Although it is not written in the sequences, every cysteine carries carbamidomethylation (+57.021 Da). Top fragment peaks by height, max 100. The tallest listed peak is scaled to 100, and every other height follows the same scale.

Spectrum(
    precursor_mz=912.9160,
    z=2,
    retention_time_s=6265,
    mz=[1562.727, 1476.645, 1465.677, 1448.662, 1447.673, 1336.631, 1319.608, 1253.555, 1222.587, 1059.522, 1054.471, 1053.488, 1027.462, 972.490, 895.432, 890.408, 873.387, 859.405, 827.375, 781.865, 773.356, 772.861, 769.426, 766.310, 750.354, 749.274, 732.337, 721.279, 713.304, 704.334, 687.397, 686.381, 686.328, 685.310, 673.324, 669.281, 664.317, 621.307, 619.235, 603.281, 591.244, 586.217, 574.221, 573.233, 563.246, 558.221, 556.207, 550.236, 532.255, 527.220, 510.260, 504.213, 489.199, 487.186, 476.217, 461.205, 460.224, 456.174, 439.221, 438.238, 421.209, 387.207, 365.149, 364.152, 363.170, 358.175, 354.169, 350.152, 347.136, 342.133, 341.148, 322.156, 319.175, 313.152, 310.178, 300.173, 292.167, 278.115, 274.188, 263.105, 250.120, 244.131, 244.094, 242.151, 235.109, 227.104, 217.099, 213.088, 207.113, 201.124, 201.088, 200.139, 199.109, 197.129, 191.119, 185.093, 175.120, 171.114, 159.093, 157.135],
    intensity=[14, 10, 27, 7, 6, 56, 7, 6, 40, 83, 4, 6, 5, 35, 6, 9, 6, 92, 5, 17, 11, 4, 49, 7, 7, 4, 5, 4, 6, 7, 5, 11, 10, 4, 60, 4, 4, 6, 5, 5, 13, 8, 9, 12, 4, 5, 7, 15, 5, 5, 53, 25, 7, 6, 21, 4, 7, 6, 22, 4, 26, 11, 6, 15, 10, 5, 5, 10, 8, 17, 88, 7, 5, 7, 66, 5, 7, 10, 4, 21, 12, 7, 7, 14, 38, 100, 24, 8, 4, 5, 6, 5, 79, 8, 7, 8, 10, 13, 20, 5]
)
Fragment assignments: y2+ +YK at 310.178; y3+ +E at 439.221; y4+ +A at 510.260; y5+ +Y at 673.324; y6+ +W at 859.405; y7+ +I at 972.490; y8+ +S at 1059.522; y9+ +Y at 1222.587; y10+ +N at 1336.631; y11+ +E at 1465.677; y12+ +P at 1562.727; y12++ at 781.865; b2+ +FD at 263.105; b4+ +PE at 489.199; b6+ +NY at 766.310; y2-H2O+ at 292.167; y3-H2O+ at 421.209; y9-NH3++ at 603.281; y10-NH3+ at 1319.608; y11-H2O+ at 1447.673; y12-H2O++ at 772.861; y12-NH3++ at 773.356; b5-NH3+ at 586.217; a2+ at 235.109; a4+ at 461.205; int DP-CO at 185.093; int PE-CO at 199.109; int AE at 201.088; int SI at 201.124; int DP at 213.088; int PE at 227.104; int EN at 244.094; int NY-CO at 250.120; int NY at 278.115; int IW at 300.173; int WY-CO at 322.156; int PEN at 341.148; int DPE at 342.133; int NYS-H2O at 347.136; int WY at 350.152; int YAE at 364.152; int NYS at 365.149; int SIW at 387.207; int DPEN at 456.174; int PENY at 504.213; int YAEY at 527.220; int WYAE at 550.236; int PENYS at 591.244; int PENYSI at 704.334; Imm-W at 159.093
Best hit: FDPENYSIWYAEYK (prob. 99%)
Molecular formula: C88H113N17O26
Theoretical neutral mass: 1823.8043 Da
Intensity explained: 75%
Bonds covered: 11 of 13
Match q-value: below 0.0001
Observed mass: 1823.817 Da

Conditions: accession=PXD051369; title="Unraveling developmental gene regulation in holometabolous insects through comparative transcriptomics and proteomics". In terms of species, the sample is from Bombyx mori. Proteins were subjected to digestion with trypsin. Acquired on Orbitrap Exploris 480 with HCD.